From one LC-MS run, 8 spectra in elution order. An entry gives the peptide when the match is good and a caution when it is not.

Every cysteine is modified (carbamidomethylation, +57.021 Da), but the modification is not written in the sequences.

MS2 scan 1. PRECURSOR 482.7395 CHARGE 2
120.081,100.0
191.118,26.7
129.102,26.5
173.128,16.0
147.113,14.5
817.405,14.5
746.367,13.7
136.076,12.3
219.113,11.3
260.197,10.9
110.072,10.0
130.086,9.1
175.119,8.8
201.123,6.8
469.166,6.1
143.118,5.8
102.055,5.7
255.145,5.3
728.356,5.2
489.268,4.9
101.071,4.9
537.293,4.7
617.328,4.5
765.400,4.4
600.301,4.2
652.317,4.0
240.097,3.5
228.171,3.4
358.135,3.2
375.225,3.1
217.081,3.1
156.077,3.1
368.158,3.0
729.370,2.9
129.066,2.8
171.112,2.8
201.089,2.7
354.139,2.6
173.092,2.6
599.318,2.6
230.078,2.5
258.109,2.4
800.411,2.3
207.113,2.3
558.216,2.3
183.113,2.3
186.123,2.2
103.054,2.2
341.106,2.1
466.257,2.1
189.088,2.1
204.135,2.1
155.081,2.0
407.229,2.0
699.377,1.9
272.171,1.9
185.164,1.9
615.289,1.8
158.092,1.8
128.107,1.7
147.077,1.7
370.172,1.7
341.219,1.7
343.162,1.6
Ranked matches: {"FAEQNDLK": "99%"}
Intensity explained: 65% | Bonds covered: 7 of 7
Labelled peaks:
120.081,100.0 <immonium F>
191.118,26.7 <a(2)>
129.102,26.5 <y(1)-H2O>
173.128,16.0 <none>
147.113,14.5 <y(1)>
817.405,14.5 <y(7)>
746.367,13.7 <y(6)>
136.076,12.3 <none>
219.113,11.3 <b(2)>
260.197,10.9 <y(2)>
110.072,10.0 <none>
130.086,9.1 <y(1)-NH3>
175.119,8.8 <none>
201.123,6.8 <none>
469.166,6.1 <none>
143.118,5.8 <none>
102.055,5.7 <immonium E>
255.145,5.3 <none>
728.356,5.2 <y(6)-H2O>
489.268,4.9 <y(4)>
101.071,4.9 <immonium Q>
537.293,4.7 <none>
617.328,4.5 <y(5)>
765.400,4.4 <none>
600.301,4.2 <y(5)-NH3>
652.317,4.0 <none>
240.097,3.5 <int(EQ-H2O)>
228.171,3.4 <none>
358.135,3.2 <int(QND)>
375.225,3.1 <y(3)>
217.081,3.1 <none>
156.077,3.1 <none>
368.158,3.0 <none>
729.370,2.9 <none>
129.066,2.8 <none>
171.112,2.8 <none>
201.089,2.7 <int(AE)>
354.139,2.6 <none>
173.092,2.6 <int(AE-CO)>
599.318,2.6 <y(5)-H2O>
230.078,2.5 <int(ND)>
258.109,2.4 <int(EQ)>
800.411,2.3 <none>
207.113,2.3 <none>
558.216,2.3 <none>
183.113,2.3 <none>
186.123,2.2 <none>
103.054,2.2 <none>
341.106,2.1 <none>
466.257,2.1 <none>
189.088,2.1 <none>
204.135,2.1 <none>
155.081,2.0 <none>
407.229,2.0 <none>
699.377,1.9 <none>
272.171,1.9 <none>
185.164,1.9 <none>
615.289,1.8 <none>
158.092,1.8 <none>
128.107,1.7 <none>
147.077,1.7 <none>
370.172,1.7 <none>
341.219,1.7 <none>
343.162,1.6 <int(NDL)>

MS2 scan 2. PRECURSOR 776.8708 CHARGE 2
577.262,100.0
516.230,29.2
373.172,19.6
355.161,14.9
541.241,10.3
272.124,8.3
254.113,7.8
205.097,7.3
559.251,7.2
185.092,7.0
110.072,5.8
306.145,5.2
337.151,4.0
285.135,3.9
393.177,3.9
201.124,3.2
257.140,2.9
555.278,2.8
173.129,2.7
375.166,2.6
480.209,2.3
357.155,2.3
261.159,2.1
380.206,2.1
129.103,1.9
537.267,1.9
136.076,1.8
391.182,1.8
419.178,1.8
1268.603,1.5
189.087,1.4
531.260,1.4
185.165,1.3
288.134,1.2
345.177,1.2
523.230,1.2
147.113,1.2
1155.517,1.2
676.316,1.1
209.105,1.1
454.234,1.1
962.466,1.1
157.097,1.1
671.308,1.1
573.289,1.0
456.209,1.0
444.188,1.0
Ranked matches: {"HFLYDVNSSVEDK": "75%", "something else": "25%"}
Labelled peaks:
577.262,100.0 <none>
516.230,29.2 <none>
373.172,19.6 <y(3)-H2O>
355.161,14.9 <none>
541.241,10.3 <none>
272.124,8.3 <none>
254.113,7.8 <none>
205.097,7.3 <none>
559.251,7.2 <none>
185.092,7.0 <none>
110.072,5.8 <immonium H>
306.145,5.2 <none>
337.151,4.0 <none>
285.135,3.9 <b(2)>
393.177,3.9 <none>
201.124,3.2 <none>
257.140,2.9 <a(2)>
555.278,2.8 <none>
173.129,2.7 <none>
375.166,2.6 <none>
480.209,2.3 <none>
357.155,2.3 <none>
261.159,2.1 <none>
380.206,2.1 <b(3)-H2O>
129.103,1.9 <y(1)-H2O>
537.267,1.9 <none>
136.076,1.8 <immonium Y>
391.182,1.8 <y(3)>
419.178,1.8 <none>
1268.603,1.5 <y(11)>
189.087,1.4 <none>
531.260,1.4 <none>
185.165,1.3 <none>
288.134,1.2 <none>
345.177,1.2 <none>
523.230,1.2 <none>
147.113,1.2 <y(1)>
1155.517,1.2 <y(10)>
676.316,1.1 <b(5)>
209.105,1.1 <none>
454.234,1.1 <none>
962.466,1.1 <none>
157.097,1.1 <none>
671.308,1.1 <none>
573.289,1.0 <none>
456.209,1.0 <none>
444.188,1.0 <none>

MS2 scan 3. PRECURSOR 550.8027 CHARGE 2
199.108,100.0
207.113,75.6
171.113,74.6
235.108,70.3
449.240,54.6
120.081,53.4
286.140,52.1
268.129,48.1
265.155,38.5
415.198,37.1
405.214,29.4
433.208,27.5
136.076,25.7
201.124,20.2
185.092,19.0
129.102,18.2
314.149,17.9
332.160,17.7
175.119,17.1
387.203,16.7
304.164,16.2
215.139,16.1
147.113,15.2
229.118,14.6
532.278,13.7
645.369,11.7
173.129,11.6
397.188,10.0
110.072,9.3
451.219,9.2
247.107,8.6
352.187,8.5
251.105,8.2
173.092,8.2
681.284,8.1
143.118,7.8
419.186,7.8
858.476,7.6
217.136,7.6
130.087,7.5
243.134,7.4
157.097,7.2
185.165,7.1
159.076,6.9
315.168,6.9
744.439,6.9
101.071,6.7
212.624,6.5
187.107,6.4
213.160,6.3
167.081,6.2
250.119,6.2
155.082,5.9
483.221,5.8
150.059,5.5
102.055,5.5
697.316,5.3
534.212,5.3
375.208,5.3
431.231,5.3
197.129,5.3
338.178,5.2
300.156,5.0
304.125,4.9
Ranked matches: {"LEGGIVIEDR": "65%", "something else": "35%"}
Labelled peaks:
199.108,100.0 <none>
207.113,75.6 <none>
171.113,74.6 <none>
235.108,70.3 <none>
449.240,54.6 <none>
120.081,53.4 <none>
286.140,52.1 <none>
268.129,48.1 <none>
265.155,38.5 <none>
415.198,37.1 <none>
405.214,29.4 <none>
433.208,27.5 <none>
136.076,25.7 <none>
201.124,20.2 <none>
185.092,19.0 <none>
129.102,18.2 <none>
314.149,17.9 <none>
332.160,17.7 <none>
175.119,17.1 <y(1)>
387.203,16.7 <none>
304.164,16.2 <none>
215.139,16.1 <a(2)>
147.113,15.2 <none>
229.118,14.6 <none>
532.278,13.7 <y(4)>
645.369,11.7 <none>
173.129,11.6 <none>
397.188,10.0 <none>
110.072,9.3 <none>
451.219,9.2 <none>
247.107,8.6 <none>
352.187,8.5 <none>
251.105,8.2 <none>
173.092,8.2 <none>
681.284,8.1 <none>
143.118,7.8 <none>
419.186,7.8 <y(3)>
858.476,7.6 <y(8)>
217.136,7.6 <none>
130.087,7.5 <none>
243.134,7.4 <b(2)>
157.097,7.2 <none>
185.165,7.1 <none>
159.076,6.9 <none>
315.168,6.9 <none>
744.439,6.9 <y(6)>
101.071,6.7 <none>
212.624,6.5 <none>
187.107,6.4 <none>
213.160,6.3 <none>
167.081,6.2 <none>
250.119,6.2 <none>
155.082,5.9 <none>
483.221,5.8 <none>
150.059,5.5 <none>
102.055,5.5 <immonium E>
697.316,5.3 <none>
534.212,5.3 <none>
375.208,5.3 <none>
431.231,5.3 <none>
197.129,5.3 <none>
338.178,5.2 <none>
300.156,5.0 <b(3)>
304.125,4.9 <none>

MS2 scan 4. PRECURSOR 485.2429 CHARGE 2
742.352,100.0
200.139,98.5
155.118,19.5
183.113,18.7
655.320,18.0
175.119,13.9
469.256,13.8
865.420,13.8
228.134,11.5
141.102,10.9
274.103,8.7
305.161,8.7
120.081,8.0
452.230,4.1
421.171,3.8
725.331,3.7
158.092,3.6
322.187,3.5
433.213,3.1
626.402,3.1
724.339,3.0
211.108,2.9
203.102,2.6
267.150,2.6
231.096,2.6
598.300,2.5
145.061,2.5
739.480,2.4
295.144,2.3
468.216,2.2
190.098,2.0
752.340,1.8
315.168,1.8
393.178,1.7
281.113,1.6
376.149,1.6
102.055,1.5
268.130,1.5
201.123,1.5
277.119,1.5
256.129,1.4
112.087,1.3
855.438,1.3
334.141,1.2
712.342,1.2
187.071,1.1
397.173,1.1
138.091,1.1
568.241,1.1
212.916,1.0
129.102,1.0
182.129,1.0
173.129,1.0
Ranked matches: {"NISGEFFR": "99%"}
Intensity explained: 81% | Bonds covered: 7 of 7
Labelled peaks:
742.352,100.0 <y(6)>
200.139,98.5 <a(2)>
155.118,19.5 <none>
183.113,18.7 <int(IS-H2O)>
655.320,18.0 <y(5)>
175.119,13.9 <y(1)>
469.256,13.8 <y(3)>
865.420,13.8 <none>
228.134,11.5 <b(2)>
141.102,10.9 <none>
274.103,8.7 <int(SGE)>
305.161,8.7 <y(2)-NH3>
120.081,8.0 <immonium F>
452.230,4.1 <y(3)-NH3>
421.171,3.8 <int(SGEF)>
725.331,3.7 <y(6)-NH3>
158.092,3.6 <y(1)-NH3>
322.187,3.5 <y(2)>
433.213,3.1 <none>
626.402,3.1 <none>
724.339,3.0 <y(6)-H2O>
211.108,2.9 <b(2)-NH3>
203.102,2.6 <none>
267.150,2.6 <int(FF-CO)>
231.096,2.6 <none>
598.300,2.5 <y(4)>
145.061,2.5 <int(SG)>
739.480,2.4 <none>
295.144,2.3 <int(FF)>
468.216,2.2 <none>
190.098,2.0 <none>
752.340,1.8 <none>
315.168,1.8 <b(3)>
393.178,1.7 <none>
281.113,1.6 <none>
376.149,1.6 <none>
102.055,1.5 <immonium E>
268.130,1.5 <none>
201.123,1.5 <int(IS)>
277.119,1.5 <int(EF)>
256.129,1.4 <none>
112.087,1.3 <immonium R-NH3>
855.438,1.3 <y(7)>
334.141,1.2 <int(GEF)>
712.342,1.2 <none>
187.071,1.1 <int(GE)>
397.173,1.1 <none>
138.091,1.1 <none>
568.241,1.1 <none>
212.916,1.0 <none>
129.102,1.0 <none>
182.129,1.0 <none>
173.129,1.0 <int(IS-CO)>

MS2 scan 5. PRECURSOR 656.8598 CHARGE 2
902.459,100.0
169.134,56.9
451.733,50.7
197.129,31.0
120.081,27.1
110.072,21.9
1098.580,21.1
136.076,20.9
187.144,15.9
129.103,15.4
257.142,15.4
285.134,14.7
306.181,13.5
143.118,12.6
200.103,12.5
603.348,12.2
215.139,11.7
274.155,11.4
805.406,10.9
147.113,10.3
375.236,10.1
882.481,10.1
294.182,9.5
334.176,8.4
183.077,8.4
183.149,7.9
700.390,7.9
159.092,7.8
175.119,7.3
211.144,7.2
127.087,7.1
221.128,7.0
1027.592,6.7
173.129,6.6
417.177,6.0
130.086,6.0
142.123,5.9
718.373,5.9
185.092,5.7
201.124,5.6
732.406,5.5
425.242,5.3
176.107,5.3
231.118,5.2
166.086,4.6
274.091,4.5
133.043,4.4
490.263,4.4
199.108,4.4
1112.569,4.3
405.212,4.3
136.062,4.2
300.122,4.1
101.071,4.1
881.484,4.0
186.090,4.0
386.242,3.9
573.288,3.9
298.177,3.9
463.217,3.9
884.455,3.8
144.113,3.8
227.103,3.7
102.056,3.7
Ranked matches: {"LTPVPSDIDISR": "99%"}
Intensity explained: 41% | Bonds covered: 8 of 11
Labelled peaks:
902.459,100.0 <y(8)>
169.134,56.9 <none>
451.733,50.7 <y(8) 2+>
197.129,31.0 <b(2)-H2O>
120.081,27.1 <none>
110.072,21.9 <none>
1098.580,21.1 <y(10)>
136.076,20.9 <none>
187.144,15.9 <a(2)>
129.103,15.4 <none>
257.142,15.4 <none>
285.134,14.7 <none>
306.181,13.5 <none>
143.118,12.6 <none>
200.103,12.5 <none>
603.348,12.2 <y(5)>
215.139,11.7 <b(2)>
274.155,11.4 <none>
805.406,10.9 <y(7)>
147.113,10.3 <none>
375.236,10.1 <y(3)>
882.481,10.1 <none>
294.182,9.5 <b(3)-H2O>
334.176,8.4 <none>
183.077,8.4 <none>
183.149,7.9 <none>
700.390,7.9 <none>
159.092,7.8 <none>
175.119,7.3 <y(1)>
211.144,7.2 <none>
127.087,7.1 <none>
221.128,7.0 <none>
1027.592,6.7 <none>
173.129,6.6 <none>
417.177,6.0 <none>
130.086,6.0 <none>
142.123,5.9 <none>
718.373,5.9 <y(6)>
185.092,5.7 <none>
201.124,5.6 <none>
732.406,5.5 <none>
425.242,5.3 <none>
176.107,5.3 <none>
231.118,5.2 <none>
166.086,4.6 <none>
274.091,4.5 <none>
133.043,4.4 <none>
490.263,4.4 <y(4)>
199.108,4.4 <none>
1112.569,4.3 <none>
405.212,4.3 <none>
136.062,4.2 <none>
300.122,4.1 <int(PSD)>
101.071,4.1 <none>
881.484,4.0 <none>
186.090,4.0 <none>
386.242,3.9 <none>
573.288,3.9 <none>
298.177,3.9 <int(TPV)>
463.217,3.9 <none>
884.455,3.8 <y(8)-H2O>
144.113,3.8 <none>
227.103,3.7 <none>
102.056,3.7 <none>

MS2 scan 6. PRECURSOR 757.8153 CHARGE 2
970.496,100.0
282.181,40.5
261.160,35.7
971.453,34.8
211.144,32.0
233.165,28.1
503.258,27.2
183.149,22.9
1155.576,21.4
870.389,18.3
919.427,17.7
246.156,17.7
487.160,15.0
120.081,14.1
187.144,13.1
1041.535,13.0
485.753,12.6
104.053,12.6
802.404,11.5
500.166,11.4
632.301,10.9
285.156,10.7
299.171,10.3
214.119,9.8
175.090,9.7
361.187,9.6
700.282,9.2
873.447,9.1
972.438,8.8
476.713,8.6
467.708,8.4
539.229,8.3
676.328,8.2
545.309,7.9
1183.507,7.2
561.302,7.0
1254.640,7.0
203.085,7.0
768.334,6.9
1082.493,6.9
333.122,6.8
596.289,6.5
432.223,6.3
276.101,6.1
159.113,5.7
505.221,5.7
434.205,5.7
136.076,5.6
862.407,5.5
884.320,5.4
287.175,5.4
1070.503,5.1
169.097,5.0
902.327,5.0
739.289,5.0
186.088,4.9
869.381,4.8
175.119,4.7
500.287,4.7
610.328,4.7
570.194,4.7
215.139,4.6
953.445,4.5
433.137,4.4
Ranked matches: {"MADDYGWDVTDAR": "90%"}
Intensity explained: 15% | Bonds covered: 9 of 12
Labelled peaks:
970.496,100.0 <none>
282.181,40.5 <none>
261.160,35.7 <none>
971.453,34.8 <none>
211.144,32.0 <none>
233.165,28.1 <none>
503.258,27.2 <none>
183.149,22.9 <none>
1155.576,21.4 <none>
870.389,18.3 <none>
919.427,17.7 <y(8)>
246.156,17.7 <y(2)>
487.160,15.0 <none>
120.081,14.1 <none>
187.144,13.1 <none>
1041.535,13.0 <none>
485.753,12.6 <none>
104.053,12.6 <immonium M>
802.404,11.5 <none>
500.166,11.4 <none>
632.301,10.9 <none>
285.156,10.7 <none>
299.171,10.3 <none>
214.119,9.8 <none>
175.090,9.7 <a(2)>
361.187,9.6 <y(3)>
700.282,9.2 <none>
873.447,9.1 <none>
972.438,8.8 <none>
476.713,8.6 <none>
467.708,8.4 <none>
539.229,8.3 <none>
676.328,8.2 <y(6)>
545.309,7.9 <none>
1183.507,7.2 <none>
561.302,7.0 <y(5)>
1254.640,7.0 <none>
203.085,7.0 <b(2)>
768.334,6.9 <none>
1082.493,6.9 <y(9)>
333.122,6.8 <none>
596.289,6.5 <none>
432.223,6.3 <none>
276.101,6.1 <none>
159.113,5.7 <none>
505.221,5.7 <none>
434.205,5.7 <none>
136.076,5.6 <immonium Y>
862.407,5.5 <y(7)>
884.320,5.4 <none>
287.175,5.4 <none>
1070.503,5.1 <none>
169.097,5.0 <none>
902.327,5.0 <none>
739.289,5.0 <none>
186.088,4.9 <none>
869.381,4.8 <none>
175.119,4.7 <y(1)>
500.287,4.7 <none>
610.328,4.7 <none>
570.194,4.7 <none>
215.139,4.6 <none>
953.445,4.5 <none>
433.137,4.4 <b(4)>

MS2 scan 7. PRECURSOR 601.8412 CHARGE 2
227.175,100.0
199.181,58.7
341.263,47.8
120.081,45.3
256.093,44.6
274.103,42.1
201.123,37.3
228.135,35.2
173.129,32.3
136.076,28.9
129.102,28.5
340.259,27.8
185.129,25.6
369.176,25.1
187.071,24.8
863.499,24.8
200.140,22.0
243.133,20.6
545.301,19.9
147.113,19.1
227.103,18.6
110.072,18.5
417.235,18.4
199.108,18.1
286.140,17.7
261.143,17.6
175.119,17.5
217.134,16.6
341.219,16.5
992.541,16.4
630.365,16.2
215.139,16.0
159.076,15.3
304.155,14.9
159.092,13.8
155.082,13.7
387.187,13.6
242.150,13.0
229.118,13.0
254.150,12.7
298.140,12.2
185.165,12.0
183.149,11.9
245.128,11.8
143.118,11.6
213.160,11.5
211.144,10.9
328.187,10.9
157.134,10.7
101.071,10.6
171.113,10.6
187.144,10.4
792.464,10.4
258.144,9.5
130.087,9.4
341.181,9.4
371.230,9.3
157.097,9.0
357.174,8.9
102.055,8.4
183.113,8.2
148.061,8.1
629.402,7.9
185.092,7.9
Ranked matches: {"IPEAYEVLIR": "90%"}
Intensity explained: 12% | Bonds covered: 6 of 9
Labelled peaks:
227.175,100.0 <none>
199.181,58.7 <none>
341.263,47.8 <none>
120.081,45.3 <none>
256.093,44.6 <none>
274.103,42.1 <none>
201.123,37.3 <none>
228.135,35.2 <none>
173.129,32.3 <none>
136.076,28.9 <immonium Y>
129.102,28.5 <none>
340.259,27.8 <none>
185.129,25.6 <none>
369.176,25.1 <none>
187.071,24.8 <none>
863.499,24.8 <y(7)>
200.140,22.0 <none>
243.133,20.6 <none>
545.301,19.9 <y(9) 2+>
147.113,19.1 <none>
227.103,18.6 <none>
110.072,18.5 <none>
417.235,18.4 <none>
199.108,18.1 <none>
286.140,17.7 <none>
261.143,17.6 <none>
175.119,17.5 <y(1)>
217.134,16.6 <none>
341.219,16.5 <none>
992.541,16.4 <y(8)>
630.365,16.2 <none>
215.139,16.0 <none>
159.076,15.3 <none>
304.155,14.9 <none>
159.092,13.8 <none>
155.082,13.7 <none>
387.187,13.6 <none>
242.150,13.0 <none>
229.118,13.0 <none>
254.150,12.7 <none>
298.140,12.2 <none>
185.165,12.0 <none>
183.149,11.9 <a(2)>
245.128,11.8 <none>
143.118,11.6 <none>
213.160,11.5 <none>
211.144,10.9 <b(2)>
328.187,10.9 <none>
157.134,10.7 <none>
101.071,10.6 <none>
171.113,10.6 <none>
187.144,10.4 <none>
792.464,10.4 <y(6)>
258.144,9.5 <none>
130.087,9.4 <none>
341.181,9.4 <none>
371.230,9.3 <none>
157.097,9.0 <none>
357.174,8.9 <none>
102.055,8.4 <immonium E>
183.113,8.2 <none>
148.061,8.1 <none>
629.402,7.9 <y(5)>
185.092,7.9 <none>

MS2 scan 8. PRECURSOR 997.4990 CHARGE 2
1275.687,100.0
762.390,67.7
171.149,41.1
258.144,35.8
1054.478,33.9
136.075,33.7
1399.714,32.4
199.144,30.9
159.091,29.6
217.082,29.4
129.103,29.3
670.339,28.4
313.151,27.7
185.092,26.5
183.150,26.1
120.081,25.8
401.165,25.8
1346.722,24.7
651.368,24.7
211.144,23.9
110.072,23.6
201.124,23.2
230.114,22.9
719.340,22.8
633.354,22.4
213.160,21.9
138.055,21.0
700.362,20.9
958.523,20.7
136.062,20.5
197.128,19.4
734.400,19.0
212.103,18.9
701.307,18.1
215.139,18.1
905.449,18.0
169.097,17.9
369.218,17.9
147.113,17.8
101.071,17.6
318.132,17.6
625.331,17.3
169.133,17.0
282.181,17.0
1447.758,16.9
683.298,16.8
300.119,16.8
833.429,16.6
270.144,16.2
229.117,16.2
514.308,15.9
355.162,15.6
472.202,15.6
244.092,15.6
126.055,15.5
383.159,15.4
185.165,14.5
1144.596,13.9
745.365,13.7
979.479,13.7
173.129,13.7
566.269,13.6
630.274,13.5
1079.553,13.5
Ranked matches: {"TDTTQTAPVTNNVHPVWL": "90%"}
Intensity explained: 29% | Bonds covered: 8 of 17
Labelled peaks:
1275.687,100.0 <y(11)>
762.390,67.7 <none>
171.149,41.1 <none>
258.144,35.8 <none>
1054.478,33.9 <none>
136.075,33.7 <none>
1399.714,32.4 <none>
199.144,30.9 <none>
159.091,29.6 <immonium W>
217.082,29.4 <b(2)>
129.103,29.3 <none>
670.339,28.4 <none>
313.151,27.7 <none>
185.092,26.5 <none>
183.150,26.1 <none>
120.081,25.8 <none>
401.165,25.8 <b(4)-H2O>
1346.722,24.7 <y(12)>
651.368,24.7 <y(5)>
211.144,23.9 <none>
110.072,23.6 <immonium H>
201.124,23.2 <none>
230.114,22.9 <none>
719.340,22.8 <none>
633.354,22.4 <none>
213.160,21.9 <none>
138.055,21.0 <none>
700.362,20.9 <none>
958.523,20.7 <none>
136.062,20.5 <none>
197.128,19.4 <none>
734.400,19.0 <none>
212.103,18.9 <none>
701.307,18.1 <b(7)-H2O>
215.139,18.1 <none>
905.449,18.0 <none>
169.097,17.9 <none>
369.218,17.9 <none>
147.113,17.8 <none>
101.071,17.6 <immonium Q>
318.132,17.6 <b(3)>
625.331,17.3 <int(PVTNNV)>
169.133,17.0 <none>
282.181,17.0 <none>
1447.758,16.9 <y(13)>
683.298,16.8 <none>
300.119,16.8 <b(3)-H2O>
833.429,16.6 <none>
270.144,16.2 <int(TAP)>
229.117,16.2 <none>
514.308,15.9 <y(4)>
355.162,15.6 <none>
472.202,15.6 <none>
244.092,15.6 <none>
126.055,15.5 <none>
383.159,15.4 <none>
185.165,14.5 <none>
1144.596,13.9 <none>
745.365,13.7 <none>
979.479,13.7 <none>
173.129,13.7 <none>
566.269,13.6 <none>
630.274,13.5 <b(6)-H2O>
1079.553,13.5 <y(9)>

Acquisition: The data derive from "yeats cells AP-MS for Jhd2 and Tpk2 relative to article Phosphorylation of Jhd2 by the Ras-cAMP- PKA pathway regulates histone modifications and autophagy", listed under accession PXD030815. Species: Saccharomyces cerevisiae. Peptides were produced with trypsin as the protease. Spectra from Q Exactive HF, fragmentation method HCD.